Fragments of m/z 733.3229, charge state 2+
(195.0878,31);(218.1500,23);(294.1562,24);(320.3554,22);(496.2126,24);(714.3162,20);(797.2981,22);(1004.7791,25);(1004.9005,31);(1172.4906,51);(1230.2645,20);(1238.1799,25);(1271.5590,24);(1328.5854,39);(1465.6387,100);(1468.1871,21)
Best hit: HGVSDQQYDSMAK
Match probability: 0.99
Modifications: none
Molecular formula: C60H92N18O23S
Precursor mass error: +0.6 ppm
Explained intensity: 67%
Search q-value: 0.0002
Protein: Protein SOK2 (SOK2, P53438)
Location: 364-376
Neutral mass: 1464.631 Da
Order not shown by the fragments: S4-D5, Y8-M11, A12-K13
Interpreted peaks:
1465.64,p
1172.49,y10
1328.59,y12
195.09,b2
496.21,b5
1271.56,y11
294.16,b3
218.15,y2
714.32,y6

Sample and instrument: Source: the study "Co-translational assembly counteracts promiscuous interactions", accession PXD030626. Biological source: Saccharomyces cerevisiae. Conditions of this sample: material: affinity pull-down eluate. The sample was digested using trypsin. Data were collected on Orbitrap Fusion Lumos. Note that fragments of known charge are reported as if singly charged.